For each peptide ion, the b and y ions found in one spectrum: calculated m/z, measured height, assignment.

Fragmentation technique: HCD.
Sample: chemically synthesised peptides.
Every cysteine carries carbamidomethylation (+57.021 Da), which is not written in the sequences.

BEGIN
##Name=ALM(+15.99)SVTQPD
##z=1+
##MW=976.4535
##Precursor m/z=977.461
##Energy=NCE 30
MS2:
134.045,11 <y1>
185.128,23 <b2>
231.098,89 <y2>
332.164,100 <b3>
359.156,11 <y3>
419.196,60 <b4>
518.264,44 <b5>
619.312,40 <b6>
747.371,26 <b7>
END

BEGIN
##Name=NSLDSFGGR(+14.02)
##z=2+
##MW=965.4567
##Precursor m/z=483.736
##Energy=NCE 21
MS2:
189.135,1 <y1>
202.082,41 <b2>
246.156,2 <y2>
303.178,17 <y3>
315.166,27 <b3>
383.198,6 <y7(2+)>
426.714,8 <y8(2+)>
430.193,11 <b4>
450.246,17 <y4>
517.225,3 <b5>
537.278,35 <y5>
652.305,100 <y6>
765.389,63 <y7>
852.421,5 <y8>
END

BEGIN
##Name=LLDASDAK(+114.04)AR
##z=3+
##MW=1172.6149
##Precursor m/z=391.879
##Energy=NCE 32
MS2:
175.119,36 <y1>
227.175,26 <b2>
244.651,2 <y3(2+)>
246.156,83 <y2>
280.169,10 <y4(2+)>
337.683,5 <y5(2+)>
342.202,18 <b3>
381.199,12 <y6(2+)>
413.239,4 <b4>
416.717,4 <y7(2+)>
474.231,3 <y8(2+)>
488.294,68 <y3>
559.331,100 <y4>
674.358,70 <y5>
761.390,90 <y6>
832.427,31 <y7>
947.454,22 <y8>
END

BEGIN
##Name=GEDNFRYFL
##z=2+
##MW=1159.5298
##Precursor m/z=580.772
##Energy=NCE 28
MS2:
132.102,30 <y1>
187.071,46 <b2>
279.170,24 <y2>
302.098,13 <b3>
360.159,2 <b6(2+)>
416.141,2 <b4>
441.691,3 <b7(2+)>
487.740,1 <y7(2+)>
515.225,4 <b8(2+)>
563.210,3 <b5>
598.335,30 <y4>
719.311,28 <b6>
745.403,34 <y5>
859.446,42 <y6>
882.374,42 <b7>
974.473,100 <y7>
1029.443,34 <b8>
END

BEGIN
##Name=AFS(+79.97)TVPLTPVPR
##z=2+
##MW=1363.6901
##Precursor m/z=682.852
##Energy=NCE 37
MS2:
175.119,2 <y1>
219.113,12 <b2>
272.172,5 <y2>
386.111,2 <b3>
390.242,2 <y7(2+)>
468.293,11 <y4>
569.341,6 <y5>
682.425,4 <y6>
779.477,100 <y7>
878.546,5 <y8>
979.594,3 <y9>
END